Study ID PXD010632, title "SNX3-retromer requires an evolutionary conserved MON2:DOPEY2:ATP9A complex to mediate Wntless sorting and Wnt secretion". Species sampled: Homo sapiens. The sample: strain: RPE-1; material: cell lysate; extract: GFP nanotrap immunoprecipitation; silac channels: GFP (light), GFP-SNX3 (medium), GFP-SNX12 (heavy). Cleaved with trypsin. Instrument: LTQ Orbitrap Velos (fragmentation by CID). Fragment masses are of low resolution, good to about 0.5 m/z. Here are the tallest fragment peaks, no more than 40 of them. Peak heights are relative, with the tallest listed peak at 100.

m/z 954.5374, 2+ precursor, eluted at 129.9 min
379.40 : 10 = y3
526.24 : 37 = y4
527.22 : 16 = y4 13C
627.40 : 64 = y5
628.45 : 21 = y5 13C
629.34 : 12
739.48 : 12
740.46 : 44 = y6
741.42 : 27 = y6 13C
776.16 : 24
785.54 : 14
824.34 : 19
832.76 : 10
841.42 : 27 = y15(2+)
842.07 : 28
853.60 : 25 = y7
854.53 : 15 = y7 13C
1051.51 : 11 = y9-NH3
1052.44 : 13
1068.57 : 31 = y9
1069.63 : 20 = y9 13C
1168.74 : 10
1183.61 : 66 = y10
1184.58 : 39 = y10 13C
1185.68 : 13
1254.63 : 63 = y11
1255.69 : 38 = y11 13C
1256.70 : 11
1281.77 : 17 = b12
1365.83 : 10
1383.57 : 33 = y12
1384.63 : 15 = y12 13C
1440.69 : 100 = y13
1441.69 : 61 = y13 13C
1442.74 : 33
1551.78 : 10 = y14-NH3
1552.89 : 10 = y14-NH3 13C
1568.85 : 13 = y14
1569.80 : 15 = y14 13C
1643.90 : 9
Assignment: LLLQGEADQSLLTFIDK(+4.03)
Assignment confidence: 99%
Elemental formula: C86H138[2H]4N20O28
Matched intensity: 79%
Observed mass: 1907.060 Da